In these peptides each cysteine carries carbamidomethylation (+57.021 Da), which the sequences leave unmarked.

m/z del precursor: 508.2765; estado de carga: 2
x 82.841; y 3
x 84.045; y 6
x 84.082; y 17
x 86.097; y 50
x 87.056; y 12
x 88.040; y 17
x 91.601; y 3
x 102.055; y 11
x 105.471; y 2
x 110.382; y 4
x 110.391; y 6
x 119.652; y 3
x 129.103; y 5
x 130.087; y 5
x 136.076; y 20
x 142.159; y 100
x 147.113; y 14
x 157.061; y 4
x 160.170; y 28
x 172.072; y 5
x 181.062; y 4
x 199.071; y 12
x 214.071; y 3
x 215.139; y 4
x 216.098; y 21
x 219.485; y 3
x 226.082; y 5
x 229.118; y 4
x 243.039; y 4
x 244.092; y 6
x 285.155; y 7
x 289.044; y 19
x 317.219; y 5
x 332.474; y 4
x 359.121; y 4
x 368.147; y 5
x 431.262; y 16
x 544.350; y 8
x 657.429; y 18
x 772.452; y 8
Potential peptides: {"NEDLINGIK": 0.99}
Modified residues: none
Monoisotopic mass: 1014.5346 Da
Explained intensity: 49%
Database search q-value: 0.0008
Residues the ladder does not order: N1-E2, G7-I8
Ion assignments:
Imm-L/I 86.097
a2 216.098
y6 657.429
Imm-K-NH3 84.082
Imm-D 88.040
y4 431.262
y1 147.113
a1 87.056
Imm-E 102.055
y5 544.350
y7 772.452
ING internal 285.155
b2 244.092
Imm-E-H2O 84.045
y3 317.219
b2-H2O 226.082
y1-H2O 129.103
y1-NH3 130.087
b3 359.121

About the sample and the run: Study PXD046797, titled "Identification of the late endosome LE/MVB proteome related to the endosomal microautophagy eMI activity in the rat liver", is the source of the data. Sample: Rattus norvegicus. Sample details: material: liver subcellular fraction; extract: co-immunoprecipitation. The digest was prepared with trypsin.